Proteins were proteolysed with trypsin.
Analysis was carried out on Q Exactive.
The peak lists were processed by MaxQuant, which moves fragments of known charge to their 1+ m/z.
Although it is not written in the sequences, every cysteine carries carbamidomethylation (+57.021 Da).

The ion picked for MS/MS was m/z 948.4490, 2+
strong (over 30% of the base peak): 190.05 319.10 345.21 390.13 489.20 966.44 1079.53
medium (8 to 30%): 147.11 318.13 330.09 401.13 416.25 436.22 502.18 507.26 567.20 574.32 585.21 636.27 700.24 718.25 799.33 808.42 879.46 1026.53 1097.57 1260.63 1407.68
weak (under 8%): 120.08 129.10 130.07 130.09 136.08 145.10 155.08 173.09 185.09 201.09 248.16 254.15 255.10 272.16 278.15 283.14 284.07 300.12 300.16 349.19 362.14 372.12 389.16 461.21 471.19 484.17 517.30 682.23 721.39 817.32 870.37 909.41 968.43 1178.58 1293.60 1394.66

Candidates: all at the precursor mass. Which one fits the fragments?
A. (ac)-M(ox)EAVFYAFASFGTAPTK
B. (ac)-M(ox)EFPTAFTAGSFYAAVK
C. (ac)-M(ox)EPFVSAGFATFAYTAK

A, namely (ac)-M(ox)EAVFYAFASFGTAPTK.

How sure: 0.99
Labelled peaks:
b3 390.13
b4 489.20
b2 319.10
b1 190.05
y3 345.21
b5 636.27
y13 1407.68
y10 1026.53
y12 1260.63
y8 808.42
y11 1097.57
y4 416.25
y1 147.11
y6 574.32
b6 799.33
y9 879.46
a4 461.21
y7 721.39
b7 870.37
immonium F 120.08
internal EAV 300.16
immonium Y 136.08
y2 248.16
b2-CH4SO 255.10
y1-H2O 129.10
internal TA 173.09
y1-NH3 130.09
b3-H2O 372.12
internal EA 201.09
y5 517.30
internal TA-H2O 155.08
a3 362.14
internal TA-CO 145.10
b4-H2O 471.19